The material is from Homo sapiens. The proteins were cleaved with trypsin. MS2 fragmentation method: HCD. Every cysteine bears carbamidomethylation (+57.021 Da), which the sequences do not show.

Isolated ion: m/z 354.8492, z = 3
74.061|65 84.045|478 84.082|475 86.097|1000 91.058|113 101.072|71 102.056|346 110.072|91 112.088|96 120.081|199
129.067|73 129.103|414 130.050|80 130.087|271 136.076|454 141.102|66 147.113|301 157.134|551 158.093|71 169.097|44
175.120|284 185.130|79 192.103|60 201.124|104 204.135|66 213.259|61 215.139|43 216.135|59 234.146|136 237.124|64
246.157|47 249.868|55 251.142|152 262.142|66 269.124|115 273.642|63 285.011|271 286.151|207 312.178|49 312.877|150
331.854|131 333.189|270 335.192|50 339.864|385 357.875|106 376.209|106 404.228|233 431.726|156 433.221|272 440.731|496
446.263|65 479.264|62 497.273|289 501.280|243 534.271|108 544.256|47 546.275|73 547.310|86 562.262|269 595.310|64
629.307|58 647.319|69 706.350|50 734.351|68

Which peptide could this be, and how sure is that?
REFEPASAR [secure, 99%]

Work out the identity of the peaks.
| m/z | ion |
|---|---|
| 84.045 | imm. E-H2O |
| 102.056 | imm. E |
| 175.120 | y1 |
| 433.221 | b3 |
| 333.189 | y3 |
| 562.262 | b4 |
| 501.280 | y5 |
| 404.228 | y4 |
| 286.151 | b2 |
| 120.081 | imm. F |
| 251.142 | y5++ |
| 269.124 | b2-NH3 |
| 534.271 | a4 |
| 112.088 | imm. R-NH3 |
| 158.093 | y1-NH3 |
| 246.157 | y2 |
| 544.256 | b4-H2O |

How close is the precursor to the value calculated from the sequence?
Using the theoretical m/z of 354.8491, one obtains an error of +0.3 ppm.

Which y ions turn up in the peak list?
y1, y2, y3, y4 and y5.